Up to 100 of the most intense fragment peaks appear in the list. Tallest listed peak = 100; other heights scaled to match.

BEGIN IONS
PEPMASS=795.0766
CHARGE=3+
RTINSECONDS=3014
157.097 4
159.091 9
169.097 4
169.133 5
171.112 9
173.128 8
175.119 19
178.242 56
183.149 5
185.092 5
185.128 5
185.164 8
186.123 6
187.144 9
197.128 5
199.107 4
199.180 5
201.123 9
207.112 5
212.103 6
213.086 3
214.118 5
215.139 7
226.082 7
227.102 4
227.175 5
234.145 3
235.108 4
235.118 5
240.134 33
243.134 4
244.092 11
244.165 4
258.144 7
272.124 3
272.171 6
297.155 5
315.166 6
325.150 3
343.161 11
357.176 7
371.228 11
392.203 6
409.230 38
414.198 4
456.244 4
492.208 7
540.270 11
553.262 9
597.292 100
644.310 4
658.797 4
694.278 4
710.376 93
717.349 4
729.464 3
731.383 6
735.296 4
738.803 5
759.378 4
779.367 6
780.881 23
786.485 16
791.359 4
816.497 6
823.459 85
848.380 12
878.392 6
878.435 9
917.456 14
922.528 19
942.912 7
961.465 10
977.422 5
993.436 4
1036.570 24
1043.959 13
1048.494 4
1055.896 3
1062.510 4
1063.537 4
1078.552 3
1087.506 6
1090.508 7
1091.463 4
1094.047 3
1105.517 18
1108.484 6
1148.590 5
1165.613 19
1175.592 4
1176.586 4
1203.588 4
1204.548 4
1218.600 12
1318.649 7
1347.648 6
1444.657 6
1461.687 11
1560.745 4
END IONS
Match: (carb)-TIIDKSSEMGIENVILGMPHR (confidence 0.85)
Calculated monoisotopic mass: 2382.2036 Da
Precursor mass error: +1.9 ppm
Explained intensity: 64%
Bond coverage: 14 of 20
Precursor neutral mass: 2382.208 Da
Explained peaks:
y5 597.29
y6 710.38
y7 823.46
y3 409.23
b2-H2O 240.13
y9 1036.57
b14²⁺ 780.88
y8 922.53
y10 1165.61
y1 175.12
b10 1105.52
b8 917.46
b11 1218.60
int. EN 244.09
y4 540.27
int. ENV 343.16
b13 1461.69
b3 371.23
b10²⁺ 553.26
int. GI 171.11
int. IE-CO 215.14
b2 258.14
int. EN-H2O 226.08
int. IEN 357.18
int. NV-CO 186.12
b10-H2O 1087.51
y3-NH3 392.20
b13-NH3 1444.66
b12 1347.65
y10-NH3 1148.59
int. II 227.18
int. PH 235.12
int. NV 214.12
int. II-CO 199.18
int. IE 243.13
int. GIEN 414.20
y19²⁺ 1063.54
b9 1048.49
int. IENV 456.24
b14 1560.75
int. ENV-H2O 325.15

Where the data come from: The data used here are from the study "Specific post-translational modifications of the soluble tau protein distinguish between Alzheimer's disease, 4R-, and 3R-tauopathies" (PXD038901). Organism of origin: Homo sapiens. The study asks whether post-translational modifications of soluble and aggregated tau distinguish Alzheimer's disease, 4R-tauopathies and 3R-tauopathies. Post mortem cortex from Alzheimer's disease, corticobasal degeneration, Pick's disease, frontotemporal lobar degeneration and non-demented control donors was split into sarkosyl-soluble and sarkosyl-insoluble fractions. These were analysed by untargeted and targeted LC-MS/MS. Experimental condition: material: post mortem brain cortex. The protease here was trypsin. Measured on Orbitrap Fusion Lumos (HCD).